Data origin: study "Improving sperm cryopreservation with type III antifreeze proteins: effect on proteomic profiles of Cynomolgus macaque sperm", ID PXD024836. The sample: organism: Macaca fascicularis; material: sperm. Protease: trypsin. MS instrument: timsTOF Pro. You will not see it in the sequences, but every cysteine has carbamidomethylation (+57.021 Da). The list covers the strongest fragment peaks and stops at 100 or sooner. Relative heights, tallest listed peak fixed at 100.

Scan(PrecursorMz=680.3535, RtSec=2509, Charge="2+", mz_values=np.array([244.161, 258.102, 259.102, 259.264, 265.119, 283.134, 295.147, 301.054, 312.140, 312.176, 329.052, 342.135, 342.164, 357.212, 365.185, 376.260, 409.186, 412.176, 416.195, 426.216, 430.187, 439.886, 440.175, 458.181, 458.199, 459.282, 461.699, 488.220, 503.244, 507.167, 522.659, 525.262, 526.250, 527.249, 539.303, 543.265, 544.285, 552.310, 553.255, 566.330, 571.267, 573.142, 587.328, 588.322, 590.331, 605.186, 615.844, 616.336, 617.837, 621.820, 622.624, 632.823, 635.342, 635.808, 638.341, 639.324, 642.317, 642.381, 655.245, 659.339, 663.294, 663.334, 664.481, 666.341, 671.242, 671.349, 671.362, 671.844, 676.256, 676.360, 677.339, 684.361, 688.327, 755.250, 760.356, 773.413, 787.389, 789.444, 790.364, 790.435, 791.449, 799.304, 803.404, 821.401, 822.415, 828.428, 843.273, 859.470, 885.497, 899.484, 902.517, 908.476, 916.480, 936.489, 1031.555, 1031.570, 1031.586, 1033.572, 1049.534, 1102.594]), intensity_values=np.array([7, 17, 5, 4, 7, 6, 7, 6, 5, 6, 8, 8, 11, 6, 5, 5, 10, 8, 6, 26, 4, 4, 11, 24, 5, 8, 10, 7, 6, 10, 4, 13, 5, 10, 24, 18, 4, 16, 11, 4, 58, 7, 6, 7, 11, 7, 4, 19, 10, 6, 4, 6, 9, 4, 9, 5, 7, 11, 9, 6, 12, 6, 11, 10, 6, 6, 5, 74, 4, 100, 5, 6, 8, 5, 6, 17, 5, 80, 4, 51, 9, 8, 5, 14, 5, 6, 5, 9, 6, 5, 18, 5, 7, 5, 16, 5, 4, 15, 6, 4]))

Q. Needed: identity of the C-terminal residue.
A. Residue: arginine (R).

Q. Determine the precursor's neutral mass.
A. The calculation (m/z − 1.00728) × 2 returns 1358.692 Da.

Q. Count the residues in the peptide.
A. It has 12 residues.

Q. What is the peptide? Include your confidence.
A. EGAAELIHLNHR - 0.99

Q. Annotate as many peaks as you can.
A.
ion	m/z
y2	312.176
y3	426.216
y4	539.303
y5	676.360
y6	789.444
y7	902.517
y8	1031.570
y9	1102.594
y10++	587.328
y11++	615.844
b3	258.102
b5	458.181
b6	571.267
b7	684.361
b8	821.401
y2-NH3	295.147
y3-NH3	409.186
y5-NH3	659.339
y7-NH3	885.497
b5-H2O	440.175
b6-H2O	553.255
b7-H2O	666.341
b8-H2O	803.404
b9-H2O	916.480
a5	430.187
parent-H2O++	671.349
parent-NH3++	671.844

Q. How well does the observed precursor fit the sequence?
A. Taking 680.3600 as the calculated m/z, the error equals -9.6 ppm.

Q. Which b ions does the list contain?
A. b3, b5, b6, b7 and b8.

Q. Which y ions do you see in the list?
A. y2, y3, y4, y5, y6, y7, y8, y9, y10 and y11.